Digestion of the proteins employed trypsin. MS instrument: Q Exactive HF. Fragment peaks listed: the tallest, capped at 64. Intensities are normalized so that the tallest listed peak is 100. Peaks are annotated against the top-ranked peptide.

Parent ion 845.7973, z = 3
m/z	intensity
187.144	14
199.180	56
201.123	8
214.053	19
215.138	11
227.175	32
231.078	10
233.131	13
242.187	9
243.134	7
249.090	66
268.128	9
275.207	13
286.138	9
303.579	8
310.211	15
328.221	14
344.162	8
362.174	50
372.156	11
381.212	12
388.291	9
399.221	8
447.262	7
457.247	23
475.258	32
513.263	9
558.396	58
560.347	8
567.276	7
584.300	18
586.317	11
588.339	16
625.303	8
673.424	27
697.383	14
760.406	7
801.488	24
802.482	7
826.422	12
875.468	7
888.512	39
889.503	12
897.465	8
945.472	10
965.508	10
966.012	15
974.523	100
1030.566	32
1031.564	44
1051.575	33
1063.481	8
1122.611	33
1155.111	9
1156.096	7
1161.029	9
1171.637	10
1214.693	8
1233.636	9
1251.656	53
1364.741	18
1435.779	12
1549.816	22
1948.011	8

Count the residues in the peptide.
24 residues.

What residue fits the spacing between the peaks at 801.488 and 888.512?
Here the gap is 87.024, a match for serine (S) with its residue mass of 87.032.

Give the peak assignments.
275.207 (y2 +KK), 388.291 (y3 +L), 558.396 (y5 +GI), 673.424 (y6 +N(+0.98)), 801.488 (y8 +GA), 888.512 (y9 +S), 1051.575 (y10 +Y), 1122.611 (y11 +A), 1251.656 (y12 +E), 1364.741 (y13 +I), 1435.779 (y14 +A), 1549.816 (y15 +N), 875.468 (y17 2+ +SI), 974.523 (y19 2+ +PT), 1155.111 (y22 2+ +TM(+15.99)L), 227.175 (b2 +II), 328.221 (b3 +T), 475.258 (b4 +M(+15.99)), 588.339 (b5 +L), 1171.637 (b11), 1233.636 (y12-H2O), 965.508 (y19-H2O 2+), 966.012 (y19-NH3 2+), 310.211 (b3-H2O), 457.247 (b4-H2O), 199.180 (a2), 447.262 (a4), 560.347 (a5), 187.144 (int IT-CO), 201.123 (int SI), 215.138 (int IT), 231.078 (int TM(+15.99)-H2O), 242.187 (int LK), 243.134 (int IE), 249.090 (int TM(+15.99)), 268.128 (int PTS-H2O), 286.138 (int PTS), 344.162 (int ITM(+15.99)-H2O), 362.174 (int ITM(+15.99)), 399.221 (int LPTS), 513.263 (int PTSIN), 584.300 (int PTSINA)

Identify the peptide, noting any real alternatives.
IITM(+15.99)LPTSINAIEAYSGAN(+0.98)GILKK
Confidence in the match: 99%
Alternatives: none close

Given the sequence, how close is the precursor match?
Referenced to the computed m/z of 845.7961, the error is +1.4 ppm.

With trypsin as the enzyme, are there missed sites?
Number missed: 1, directly after K23.

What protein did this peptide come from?
3-hydroxyisobutyrate dehydrogenase, mitochondrial (HIBADH, Q2HJD7), residues 99 to 122.